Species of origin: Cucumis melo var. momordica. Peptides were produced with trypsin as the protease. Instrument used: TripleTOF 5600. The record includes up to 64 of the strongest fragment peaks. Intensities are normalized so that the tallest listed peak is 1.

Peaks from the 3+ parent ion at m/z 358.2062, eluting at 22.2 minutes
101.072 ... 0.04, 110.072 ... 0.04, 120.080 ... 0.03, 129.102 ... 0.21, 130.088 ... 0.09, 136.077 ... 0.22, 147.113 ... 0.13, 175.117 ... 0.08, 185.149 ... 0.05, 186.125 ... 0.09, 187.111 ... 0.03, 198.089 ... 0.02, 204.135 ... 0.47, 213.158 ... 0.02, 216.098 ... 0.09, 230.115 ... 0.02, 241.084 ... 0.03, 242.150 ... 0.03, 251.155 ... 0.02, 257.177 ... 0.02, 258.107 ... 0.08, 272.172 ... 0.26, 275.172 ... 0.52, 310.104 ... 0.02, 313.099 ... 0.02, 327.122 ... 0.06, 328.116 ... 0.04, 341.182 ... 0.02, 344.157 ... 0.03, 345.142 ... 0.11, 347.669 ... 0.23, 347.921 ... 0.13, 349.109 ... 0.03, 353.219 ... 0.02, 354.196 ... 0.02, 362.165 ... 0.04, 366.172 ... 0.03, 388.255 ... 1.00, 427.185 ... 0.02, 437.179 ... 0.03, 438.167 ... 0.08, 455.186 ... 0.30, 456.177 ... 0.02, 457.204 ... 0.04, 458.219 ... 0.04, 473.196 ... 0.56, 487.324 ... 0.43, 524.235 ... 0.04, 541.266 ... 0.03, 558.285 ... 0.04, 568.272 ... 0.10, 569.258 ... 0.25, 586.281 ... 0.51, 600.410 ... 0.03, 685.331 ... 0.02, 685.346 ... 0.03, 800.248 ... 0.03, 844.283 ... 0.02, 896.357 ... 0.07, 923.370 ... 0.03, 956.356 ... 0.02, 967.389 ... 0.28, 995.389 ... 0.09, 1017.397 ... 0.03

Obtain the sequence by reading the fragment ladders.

At charge 3+, a precursor m/z of 358.2062 gives a neutral mass of 1071.597 Da.

Series: y; read from: C-terminus; start: water plus a proton (19.018):
y1 147.113: +128.095 = K
y2 204.135: +57.022 = G
y3 275.172: +71.037 = A
y4 388.255: +113.083 = L/I
y5 487.324: +99.069 = V
y6 600.410: +113.086 = L/I
Last y -> MH+ (whole peptide): 472.19 = residues left unassigned

The b ions, taken from the N-terminus, build up from a proton (1.007):
b2 258.107: +257.100 = maybe A + W, or C(+57.02) + P, or E + Q; order not shown
b3 345.142: +87.035 = S
b4 473.196: +128.054 = Q
b5 586.281: +113.085 = L/I
b6 685.346: +99.065 = V

That gives <257.100>SQLVLAGK; these steps do not settle the rest. Mass does not tell L from I, so L stands for either.

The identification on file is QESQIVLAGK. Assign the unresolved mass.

257.100 Da is QE, whose residues add up to 257.101.
Peptide mass: 1071.592 Da (calculated).

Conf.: 0.99
Annotation:
- a1+, 101.072
- y1-H2O+, 129.102
- y1-NH3+, 130.088
- y1+, 147.113
- y2-H2O+, 186.125
- y2-NH3+, 187.111
- int SQ-H2O, 198.089
- y2+, 204.135
- int IV, 213.158
- int SQ, 216.098
- a2+, 230.115
- b2-NH3+, 241.084
- int QI, 242.150
- b2+, 258.107
- y3+, 275.172
- b3-NH3+, 328.116
- b3+, 345.142
- y4+, 388.255
- b4-H2O+, 455.186
- b4-NH3+, 456.177
- b4+, 473.196
- y5+, 487.324
- a5+, 558.285
- b5-H2O+, 568.272
- b5-NH3+, 569.258
- b5+, 586.281
- y6+, 600.410
- b6+, 685.346